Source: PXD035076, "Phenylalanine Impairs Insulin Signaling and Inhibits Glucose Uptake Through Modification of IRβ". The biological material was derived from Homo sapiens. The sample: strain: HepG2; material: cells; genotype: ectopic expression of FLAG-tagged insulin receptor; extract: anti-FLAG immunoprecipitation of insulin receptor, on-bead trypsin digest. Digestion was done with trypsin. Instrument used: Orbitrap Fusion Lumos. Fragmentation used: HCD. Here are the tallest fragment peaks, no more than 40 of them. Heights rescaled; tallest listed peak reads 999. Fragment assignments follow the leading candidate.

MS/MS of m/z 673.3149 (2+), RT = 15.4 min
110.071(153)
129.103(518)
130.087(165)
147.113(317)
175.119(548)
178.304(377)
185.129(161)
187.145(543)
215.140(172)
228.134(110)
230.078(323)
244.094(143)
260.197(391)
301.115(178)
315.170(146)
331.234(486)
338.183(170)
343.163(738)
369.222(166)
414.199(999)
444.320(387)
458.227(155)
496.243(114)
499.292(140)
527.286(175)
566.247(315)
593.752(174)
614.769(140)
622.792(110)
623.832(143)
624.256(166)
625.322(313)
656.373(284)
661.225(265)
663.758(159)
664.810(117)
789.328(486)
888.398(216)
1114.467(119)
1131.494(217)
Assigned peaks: 175.119 y1 +R, 661.225 y4 +NY[+79.9663]E, 789.328 y5 +K, 888.398 y6 +V, 1131.494 y8 +NE, 566.247 y8^2, 622.792 y9^2 +L, 215.140 b2 +TL, 458.227 b4 +NE, 1114.467 y8-17, 187.145 a2, 664.810 prec-17^2, 343.163 internal NEV
Peptide: TLNEVKNY[+79.9663]ER
Confidence: 0.99
Chemical formula: C54H89N16O22P | Theoretical neutral mass: 1344.6075 Da | Precursor mass error: +5.8 ppm | Intensity explained: 36% | Bonds covered: 6 of 9 | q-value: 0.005 | Organism: Homo sapiens | Precursor neutral mass: 1344.615 Da | Order not fixed by the main ion series: N3-E4, N7-E9